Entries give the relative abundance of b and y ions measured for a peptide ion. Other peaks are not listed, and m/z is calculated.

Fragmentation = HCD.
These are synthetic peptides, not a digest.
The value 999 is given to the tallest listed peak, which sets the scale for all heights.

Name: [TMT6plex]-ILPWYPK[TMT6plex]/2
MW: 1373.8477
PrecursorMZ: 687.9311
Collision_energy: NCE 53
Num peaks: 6
343.25 999 b1
376.28 430 y1
456.34 330 b2
473.33 749 y2
553.39 30 b3
636.39 50 y3

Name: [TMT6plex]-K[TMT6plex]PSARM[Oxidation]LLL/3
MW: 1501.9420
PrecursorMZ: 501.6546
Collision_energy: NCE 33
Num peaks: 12
132.10 110 y1
245.19 80 y2
294.22 999 b1²⁺
342.74 10 b2²⁺
386.26 30 b3²⁺
421.78 40 b4²⁺
458.77 40 y8²⁺
499.83 50 b5²⁺
587.43 40 b1
629.89 20 b7²⁺
686.43 30 b8²⁺
916.53 100 y8

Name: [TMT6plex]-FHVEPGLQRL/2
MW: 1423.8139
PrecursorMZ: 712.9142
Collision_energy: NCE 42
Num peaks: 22
132.10 30 y1
288.20 80 y2
377.24 849 b1
416.26 70 y3
420.23 80 b5²⁺
448.75 140 b6²⁺
505.29 20 b7²⁺
514.30 909 b2
524.80 30 y9²⁺
529.35 30 y4
586.37 70 y5
613.37 390 b3
647.37 30 b9²⁺
683.42 999 y6
742.41 509 b4
812.46 160 y7
839.46 20 b5
896.48 90 b6
911.53 180 y8
1009.57 50 b7
1048.59 200 y9
1137.63 50 b8